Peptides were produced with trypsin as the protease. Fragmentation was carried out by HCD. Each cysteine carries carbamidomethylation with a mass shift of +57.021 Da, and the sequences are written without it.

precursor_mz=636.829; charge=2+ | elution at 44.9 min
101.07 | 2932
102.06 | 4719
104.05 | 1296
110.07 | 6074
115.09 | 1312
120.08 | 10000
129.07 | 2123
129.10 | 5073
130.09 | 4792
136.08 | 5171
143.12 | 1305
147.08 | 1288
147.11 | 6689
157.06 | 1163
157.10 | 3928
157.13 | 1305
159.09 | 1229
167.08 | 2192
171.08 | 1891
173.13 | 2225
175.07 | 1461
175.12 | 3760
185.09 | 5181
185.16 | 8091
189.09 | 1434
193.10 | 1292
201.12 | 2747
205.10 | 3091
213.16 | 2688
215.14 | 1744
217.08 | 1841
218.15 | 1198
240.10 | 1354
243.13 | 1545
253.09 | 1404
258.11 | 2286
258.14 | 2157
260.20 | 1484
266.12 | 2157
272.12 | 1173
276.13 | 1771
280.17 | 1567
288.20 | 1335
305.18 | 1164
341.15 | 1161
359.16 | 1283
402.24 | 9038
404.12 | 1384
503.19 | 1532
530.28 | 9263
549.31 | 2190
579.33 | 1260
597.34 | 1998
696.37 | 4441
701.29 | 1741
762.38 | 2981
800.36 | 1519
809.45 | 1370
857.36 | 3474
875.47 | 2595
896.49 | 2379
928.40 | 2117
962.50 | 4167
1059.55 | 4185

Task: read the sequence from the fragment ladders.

With m/z 636.829 and charge 2+, the precursor has a neutral mass of 1271.643 Da.

y ladder as read from the C-terminus, with water plus a proton (19.018) as the base:
y1 147.11: +128.09 = K
y2 218.15: +71.04 = A
y3 305.18: +87.03 = S
y4 402.24: +97.06 = P
y5 549.31: +147.07 = F
y6 696.37: +147.06 = F
y7 809.45: +113.08 = L/I
y8 896.49: +87.04 = S
Mass difference, last y ion to MH+: 376.16 = an open gap

From these steps alone: <376.16>SLFFPSAK. L stands for leucine or isoleucine, which have the same mass.

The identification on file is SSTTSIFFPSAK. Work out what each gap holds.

376.16 = SSTT (calculated 376.159)
Its calculated mass is 1271.640 Da, and the precursor gives 1271.643.

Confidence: very high
Ion assignments: 147.11 y1, 218.15 y2, 305.18 y3, 402.24 y4, 549.31 y5, 696.37 y6, 809.45 y7, 896.49 y8, 175.07 b2, 129.10 y1-H2O, 130.09 y1-NH3, 201.12 y2-NH3, 157.06 b2-H2O, 258.11 b3-H2O, 359.16 b4-H2O, 147.08 a2, 120.08 imm(F)